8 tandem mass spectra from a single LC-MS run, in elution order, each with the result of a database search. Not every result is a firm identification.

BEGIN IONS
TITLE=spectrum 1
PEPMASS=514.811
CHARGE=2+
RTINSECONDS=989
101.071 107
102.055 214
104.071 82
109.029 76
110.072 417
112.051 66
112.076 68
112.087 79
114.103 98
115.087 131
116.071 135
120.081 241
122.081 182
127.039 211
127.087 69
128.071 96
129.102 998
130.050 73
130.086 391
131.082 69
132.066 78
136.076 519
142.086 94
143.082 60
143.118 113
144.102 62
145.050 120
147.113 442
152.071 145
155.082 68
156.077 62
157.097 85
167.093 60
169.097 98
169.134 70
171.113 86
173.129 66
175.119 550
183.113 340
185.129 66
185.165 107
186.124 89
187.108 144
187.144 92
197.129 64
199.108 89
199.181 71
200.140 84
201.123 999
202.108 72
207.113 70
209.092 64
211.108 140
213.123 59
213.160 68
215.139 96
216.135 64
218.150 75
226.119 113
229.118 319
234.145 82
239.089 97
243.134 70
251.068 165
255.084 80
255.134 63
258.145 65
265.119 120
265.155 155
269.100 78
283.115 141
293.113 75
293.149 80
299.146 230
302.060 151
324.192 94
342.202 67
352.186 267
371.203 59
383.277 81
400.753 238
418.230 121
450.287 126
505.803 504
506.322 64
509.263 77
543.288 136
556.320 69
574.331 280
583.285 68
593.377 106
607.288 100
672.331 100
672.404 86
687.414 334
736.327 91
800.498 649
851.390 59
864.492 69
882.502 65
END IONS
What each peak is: y1 147.113, y2 234.145, y4 418.230, y5 574.331, y6 687.414, y7 800.498, y7++ 400.753, y8++ 450.287, b2 229.118, b3 342.202, b8 882.502, y1-H2O 129.102, y1-NH3 130.086, y2-H2O 216.135, y5-H2O 556.320, b2-H2O 211.108, b3-H2O 324.192, b5-H2O 593.377, b8-H2O 864.492, a1 102.055, a2 201.123, p-H2O++ 505.803, internal LIR 383.277, immonium R-NH3 112.087
Interpretation: Q[Deamidated]VLIRPSSK
Assignment confidence: tentative, 50%
Other candidates: Q[Deamidated]VLLRPSSK [tentative, 50%]
I/L variants: identical fragment masses.
Measured neutral mass: 1027.607 Da

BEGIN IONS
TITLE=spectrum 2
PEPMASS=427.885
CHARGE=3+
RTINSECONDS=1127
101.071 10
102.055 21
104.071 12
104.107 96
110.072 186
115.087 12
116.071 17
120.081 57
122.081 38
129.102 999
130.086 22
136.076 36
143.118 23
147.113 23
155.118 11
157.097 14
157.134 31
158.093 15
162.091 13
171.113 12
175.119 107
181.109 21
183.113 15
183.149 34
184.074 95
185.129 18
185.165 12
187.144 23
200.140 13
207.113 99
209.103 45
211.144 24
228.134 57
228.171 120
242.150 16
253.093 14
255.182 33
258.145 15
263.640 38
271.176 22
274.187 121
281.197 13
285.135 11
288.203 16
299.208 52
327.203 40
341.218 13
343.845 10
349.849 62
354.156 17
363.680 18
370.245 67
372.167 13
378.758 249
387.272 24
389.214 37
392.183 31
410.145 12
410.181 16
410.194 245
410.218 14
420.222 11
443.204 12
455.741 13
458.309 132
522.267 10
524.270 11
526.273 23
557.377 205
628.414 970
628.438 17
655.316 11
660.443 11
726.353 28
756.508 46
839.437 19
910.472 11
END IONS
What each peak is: y1 175.119, y2 274.187, y3 389.214, y4 526.273, y4++ 263.640, y5 655.316, y6 726.353, y6++ 363.680, y7 839.437, y7++ 420.222, y8 910.472, y8++ 455.741, y9++ 524.270, y9+++ 349.849, b3 372.167, b4 443.204, y1-NH3 158.093, b3-H2O 354.156, a2 207.113, immonium H 110.072, immonium F 120.081
Interpretation: SFHALAQ[Deamidated]HDVR
Assignment confidence: confident, 99%
Elemental formula: C56H84N18O17
Measured neutral mass: 1280.633 Da

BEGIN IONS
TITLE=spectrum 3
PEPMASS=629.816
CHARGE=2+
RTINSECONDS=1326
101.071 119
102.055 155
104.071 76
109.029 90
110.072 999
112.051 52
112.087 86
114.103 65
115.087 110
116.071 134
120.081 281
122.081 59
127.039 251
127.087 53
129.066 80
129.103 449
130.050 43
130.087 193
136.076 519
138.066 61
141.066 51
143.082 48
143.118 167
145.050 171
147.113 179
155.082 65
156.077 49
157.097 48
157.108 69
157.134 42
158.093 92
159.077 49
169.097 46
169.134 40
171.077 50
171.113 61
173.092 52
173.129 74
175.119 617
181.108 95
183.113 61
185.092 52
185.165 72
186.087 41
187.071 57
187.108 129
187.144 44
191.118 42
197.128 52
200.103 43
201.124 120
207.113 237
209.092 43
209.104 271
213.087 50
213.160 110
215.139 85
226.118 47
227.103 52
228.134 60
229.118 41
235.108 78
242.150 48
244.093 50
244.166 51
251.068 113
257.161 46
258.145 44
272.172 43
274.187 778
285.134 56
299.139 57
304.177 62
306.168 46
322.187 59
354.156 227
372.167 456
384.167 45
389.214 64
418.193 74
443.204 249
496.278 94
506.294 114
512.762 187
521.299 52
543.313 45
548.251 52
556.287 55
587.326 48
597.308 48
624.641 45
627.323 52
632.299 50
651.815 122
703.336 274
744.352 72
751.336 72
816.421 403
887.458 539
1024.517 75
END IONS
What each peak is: y1 175.119, y2 274.187, y3 389.214, y5 632.299, y6 703.336, y7 816.421, y8 887.458, y9 1024.517, y9++ 512.762, b2 235.108, b3 372.167, b4 443.204, b5 556.287, b6 627.323, y1-H2O 157.108, y1-NH3 158.093, y2-NH3 257.161, b3-H2O 354.156, a2 207.113, internal HA-CO 181.108, internal AN 186.087, internal HA 209.104, internal NQ[Deamidated] 244.093, internal FH 285.134, internal HAL 322.187, immonium H 110.072, immonium R-NH3 112.087, immonium F 120.081
Interpretation: SFHALANQ[Deamidated]DVR
Assignment confidence: leaning, 70%
Other candidates: SFHALAN[Deamidated]QDVR [doubtful, 25%]
Positional isomers that this scan does not fully resolve.
Measured neutral mass: 1257.617 Da

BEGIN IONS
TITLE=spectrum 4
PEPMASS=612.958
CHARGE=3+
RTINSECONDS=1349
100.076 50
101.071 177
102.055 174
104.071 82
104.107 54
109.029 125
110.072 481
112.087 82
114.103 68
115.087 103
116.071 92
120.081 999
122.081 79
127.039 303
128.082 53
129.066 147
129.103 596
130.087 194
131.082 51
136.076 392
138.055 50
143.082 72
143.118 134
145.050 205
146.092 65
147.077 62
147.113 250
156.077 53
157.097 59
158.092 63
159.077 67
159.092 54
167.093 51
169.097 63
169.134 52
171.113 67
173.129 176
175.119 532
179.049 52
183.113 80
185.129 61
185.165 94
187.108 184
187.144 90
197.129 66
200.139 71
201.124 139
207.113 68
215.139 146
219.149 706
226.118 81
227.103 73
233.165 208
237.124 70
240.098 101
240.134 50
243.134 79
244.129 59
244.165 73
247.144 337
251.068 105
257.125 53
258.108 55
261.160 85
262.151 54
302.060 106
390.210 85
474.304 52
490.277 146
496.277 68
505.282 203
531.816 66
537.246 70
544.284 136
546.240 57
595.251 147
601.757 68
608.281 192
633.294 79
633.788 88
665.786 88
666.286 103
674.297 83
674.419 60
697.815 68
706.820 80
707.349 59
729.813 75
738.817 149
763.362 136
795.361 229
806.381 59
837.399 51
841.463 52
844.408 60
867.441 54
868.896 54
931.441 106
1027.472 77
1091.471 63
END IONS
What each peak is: y1 175.119, y3 390.210, y4 537.246, y5 608.281, y6 707.349, y7 844.408, y8 931.441, y9 1091.471, y9++ 546.240, y11++ 674.297, y12++ 738.817, y13++ 795.361, y14++ 868.896, b2 247.144, y1-NH3 158.092, y5-CH4SO 544.284, y8-CH4SO 867.441, y9-CH4SO 1027.472, y10-NH3++ 601.757, y11-NH3++ 665.786, y12-CH4SO++ 706.820, y12-H2O++ 729.813, y13-CH4SO++ 763.362, a2 219.149, immonium Q 101.071, immonium H 110.072, immonium R-NH3 112.087, immonium F 120.081, y11-NH3++ iso1 666.286
Interpretation: VFLQ[Deamidated]QQC[Carbamidomethyl]SHVAM[Oxidation]SQR at M+1
Assignment confidence: leaning, 80%
Other candidates: VFLQQ[Deamidated]QC[Carbamidomethyl]SHVAM[Oxidation]SQR at M+1 [doubtful, 10%]
Measured neutral mass: 1835.852 Da (M+1 peak)

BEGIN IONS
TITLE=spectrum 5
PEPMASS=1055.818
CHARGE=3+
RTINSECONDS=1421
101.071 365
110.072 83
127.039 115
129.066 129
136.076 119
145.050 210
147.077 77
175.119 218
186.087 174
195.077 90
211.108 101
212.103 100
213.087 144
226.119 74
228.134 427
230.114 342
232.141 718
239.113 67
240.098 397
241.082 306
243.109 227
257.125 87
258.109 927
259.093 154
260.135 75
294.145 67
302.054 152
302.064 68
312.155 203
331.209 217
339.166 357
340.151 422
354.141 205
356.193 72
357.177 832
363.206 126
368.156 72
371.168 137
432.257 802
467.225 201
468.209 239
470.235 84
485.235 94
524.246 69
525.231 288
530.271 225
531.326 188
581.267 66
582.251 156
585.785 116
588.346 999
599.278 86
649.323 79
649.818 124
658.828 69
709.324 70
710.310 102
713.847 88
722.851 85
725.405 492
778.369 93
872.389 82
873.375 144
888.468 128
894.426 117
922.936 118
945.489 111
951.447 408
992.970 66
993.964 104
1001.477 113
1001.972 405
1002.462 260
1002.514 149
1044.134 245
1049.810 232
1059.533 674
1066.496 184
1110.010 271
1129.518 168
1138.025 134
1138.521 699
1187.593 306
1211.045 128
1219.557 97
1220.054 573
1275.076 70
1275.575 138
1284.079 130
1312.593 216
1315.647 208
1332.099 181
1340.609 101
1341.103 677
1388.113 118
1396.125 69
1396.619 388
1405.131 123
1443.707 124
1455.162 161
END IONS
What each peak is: y1 175.119, y2 232.141, y3 331.209, y4 432.257, y5 531.326, y6 588.346, y7 725.405, y7++ 363.206, y8 888.468, y9 945.489, y10 1002.514, y11 1059.533, y11++ 530.271, y12 1187.593, y13 1315.647, y14 1443.707, y17++ 894.426, y18++ 922.936, y19++ 951.447, y20++ 1001.972, y21++ 1066.496, y22++ 1110.010, y23++ 1138.521, y24++ 1220.054, y25++ 1284.079, y26++ 1312.593, y27++ 1341.103, y28++ 1405.131, b2 258.109, b3 357.177, b4 485.235, b6 599.278, y12-NH3++ 585.785, y13-H2O++ 649.323, y13-NH3++ 649.818, y14-NH3++ 713.847, y15-NH3++ 778.369, y20-H2O++ 992.970, y23-H2O++ 1129.518, y24-H2O++ 1211.045, y25-H2O++ 1275.076, y25-NH3++ 1275.575, y27-H2O++ 1332.099, y28-H2O++ 1396.125, y28-NH3++ 1396.619, b2-H2O 240.098, b2-NH3 241.082, b3-H2O 339.166, b3-NH3 340.151, b4-H2O 467.225, b4-NH3 468.209, b5-H2O 524.246, b5-NH3 525.231, b6-H2O 581.267, b6-NH3 582.251, b7-H2O 709.324, b7-NH3 710.310, b8-H2O 872.389, b8-NH3 873.375, a1 101.071, a2 230.114, p-H2O+++ 1049.810, internal QG 186.087, internal VQ 228.134, internal QGG 243.109, internal QQ 257.125, internal QGGQ 371.168, immonium H 110.072, immonium Y 136.076
Interpretation: QEVQGGQYGSETGGSQQ[Deamidated]QQQGGGYHGVTVGR
Assignment confidence: tentative, 45%
Other candidates: QEVQGGQYGSETGGSQ[Deamidated]QQQQGGGYHGVTVGR [tentative, 40%]; QEVQGGQYGSETGGSQQQ[Deamidated]QQGGGYHGVTVGR [doubtful, 10%]
Positional isomers that this scan does not fully resolve.
Measured neutral mass: 3164.432 Da

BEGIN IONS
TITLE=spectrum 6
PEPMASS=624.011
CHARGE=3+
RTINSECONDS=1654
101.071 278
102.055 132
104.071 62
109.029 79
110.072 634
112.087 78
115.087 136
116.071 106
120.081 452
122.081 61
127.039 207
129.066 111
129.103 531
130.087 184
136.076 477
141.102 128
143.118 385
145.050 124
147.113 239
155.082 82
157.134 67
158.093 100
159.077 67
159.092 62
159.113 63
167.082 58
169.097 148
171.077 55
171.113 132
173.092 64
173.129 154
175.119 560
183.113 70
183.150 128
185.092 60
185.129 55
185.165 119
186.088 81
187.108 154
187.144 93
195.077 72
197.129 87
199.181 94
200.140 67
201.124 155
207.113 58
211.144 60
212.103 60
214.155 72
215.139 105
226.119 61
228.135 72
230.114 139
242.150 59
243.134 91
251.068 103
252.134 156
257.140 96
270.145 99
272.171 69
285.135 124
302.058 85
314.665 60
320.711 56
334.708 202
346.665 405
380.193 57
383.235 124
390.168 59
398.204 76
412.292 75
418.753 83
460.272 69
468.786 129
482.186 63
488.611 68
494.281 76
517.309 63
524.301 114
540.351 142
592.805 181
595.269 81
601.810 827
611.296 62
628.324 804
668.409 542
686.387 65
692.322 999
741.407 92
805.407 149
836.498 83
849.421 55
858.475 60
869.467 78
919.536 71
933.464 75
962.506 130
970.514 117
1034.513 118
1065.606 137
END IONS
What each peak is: y1 175.119, y3 482.186, y4 595.269, y5 692.322, y5++ 346.665, y6 805.407, y7 933.464, y8 1034.513, y10++ 601.810, b2 171.113, b4 412.292, b5 540.351, b6 668.409, b6++ 334.708, b7++ 383.235, b8 836.498, b8++ 418.753, b10 1065.606, y1-NH3 158.093, y5-CH4SO 628.324, y5-CH4SO++ 314.665, y6-CH4SO 741.407, y7-CH4SO 869.467, y8-CH4SO 970.514, y10-H2O++ 592.805, b9-H2O 919.536, b9-H2O++ 460.272, b10-H2O++ 524.301, a2 143.118, internal PAT-H2O 252.134, internal PAT 270.145, internal QPAT 398.204, immonium Q 101.071, immonium R-NH3 112.087
Interpretation: VAK[Methyl]VQQPATQLPIM[Oxidation]C[Carbamidomethyl]R
Assignment confidence: fairly confident, 85%
Other candidates: something unlisted [doubtful, 15%]
Elemental formula: C80H140N24O23S2
Measured neutral mass: 1869.011 Da

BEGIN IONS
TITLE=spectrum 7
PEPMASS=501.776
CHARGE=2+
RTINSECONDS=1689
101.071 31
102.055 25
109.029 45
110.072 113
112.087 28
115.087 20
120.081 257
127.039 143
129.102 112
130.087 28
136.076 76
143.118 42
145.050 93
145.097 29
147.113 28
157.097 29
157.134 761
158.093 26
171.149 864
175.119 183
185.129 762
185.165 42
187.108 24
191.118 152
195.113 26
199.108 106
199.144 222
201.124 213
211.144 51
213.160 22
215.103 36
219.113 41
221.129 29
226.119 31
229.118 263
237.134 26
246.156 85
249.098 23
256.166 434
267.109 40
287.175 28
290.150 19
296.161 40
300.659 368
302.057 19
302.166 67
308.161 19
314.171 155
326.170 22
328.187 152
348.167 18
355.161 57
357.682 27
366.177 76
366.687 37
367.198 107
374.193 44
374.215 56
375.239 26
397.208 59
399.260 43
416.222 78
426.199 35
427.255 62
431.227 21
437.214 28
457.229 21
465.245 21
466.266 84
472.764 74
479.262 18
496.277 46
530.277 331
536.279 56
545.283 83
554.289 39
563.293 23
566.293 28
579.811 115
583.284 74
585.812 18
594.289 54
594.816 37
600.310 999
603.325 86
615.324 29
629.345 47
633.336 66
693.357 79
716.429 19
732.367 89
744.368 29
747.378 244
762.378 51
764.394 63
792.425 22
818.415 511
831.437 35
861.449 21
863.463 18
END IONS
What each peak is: y1 175.119, y2 246.156, y3 374.215, y5 600.310, y5++ 300.659, y6 747.378, y6++ 374.193, y7 818.415, b2 185.129, b3 256.166, y1-NH3 158.093, y5-NH3 583.284, a2 157.134, internal AF-CO 191.118, internal AF 219.113, internal PQ[Deamidated]Q 355.161, internal PQ[Deamidated]QA 426.199, immonium Q 101.071, immonium R-NH3 112.087, immonium F 120.081
Interpretation: ALAFPQ[Deamidated]QAR
Assignment confidence: fairly confident, 90%
Other candidates: ALAFPQQ[Deamidated]AR [doubtful, 5%]
Positional isomers that this scan does not fully resolve.
Elemental formula: C45H71N13O13
Measured neutral mass: 1001.537 Da

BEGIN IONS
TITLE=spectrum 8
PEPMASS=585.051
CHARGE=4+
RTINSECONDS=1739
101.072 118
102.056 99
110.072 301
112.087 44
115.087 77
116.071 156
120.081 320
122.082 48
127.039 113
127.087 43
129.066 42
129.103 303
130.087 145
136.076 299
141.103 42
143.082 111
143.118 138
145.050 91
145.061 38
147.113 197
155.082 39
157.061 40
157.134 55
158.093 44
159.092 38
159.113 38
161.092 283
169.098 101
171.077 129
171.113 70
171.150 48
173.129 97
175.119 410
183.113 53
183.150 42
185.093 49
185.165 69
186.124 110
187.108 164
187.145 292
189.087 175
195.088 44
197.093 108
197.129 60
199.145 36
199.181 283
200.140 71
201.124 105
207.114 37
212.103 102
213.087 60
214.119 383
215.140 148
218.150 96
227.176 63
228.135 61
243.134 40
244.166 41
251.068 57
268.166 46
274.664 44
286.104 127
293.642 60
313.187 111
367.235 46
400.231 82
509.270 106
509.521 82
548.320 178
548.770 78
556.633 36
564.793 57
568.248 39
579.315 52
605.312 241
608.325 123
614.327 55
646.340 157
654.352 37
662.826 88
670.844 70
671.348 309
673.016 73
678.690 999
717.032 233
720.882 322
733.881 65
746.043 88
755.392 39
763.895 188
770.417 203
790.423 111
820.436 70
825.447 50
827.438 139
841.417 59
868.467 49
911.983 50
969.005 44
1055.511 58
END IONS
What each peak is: y1 175.119, y3 400.231, y9++ 548.770, y10++ 605.312, y11++ 662.826, y12++ 733.881, y13++ 790.423, y15++ 868.467, y15+++ 579.315, y16++ 911.983, y16+++ 608.325, y17++ 969.005, y17+++ 646.340, y18+++ 678.690, y18++++ 509.270, y19+++ 717.032, y20+++ 746.043, b2 189.087, y1-NH3 158.093, b2-H2O 171.077, b3-H2O 286.104, a2 161.092, internal LPG 268.166, immonium Q 101.072, immonium E 102.056, immonium R-NH3 112.087, y18++++ iso1 509.521
Interpretation: TSDPNSGVLK[Methyl]DLPGC[Carbamidomethyl]PREPQR
Assignment confidence: fairly confident, 90%
Elemental formula: C97H161N31O34S
Measured neutral mass: 2336.175 Da

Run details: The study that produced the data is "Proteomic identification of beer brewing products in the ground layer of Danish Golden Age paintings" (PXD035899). Canvas samples extracted in GuHCl/TCEP/CAA/Tris at 80°C, LysC then trypsin digestion, C18 stage-tip cleanup; nanoLC C18 77 min gradient, DDA on Q Exactive HF (pilot top12, main top10) or Q Exactive HF-X. Experimental condition: material: painting ground layer (canvas). Protease used: trypsin. Measured on Q Exactive HF (HCD).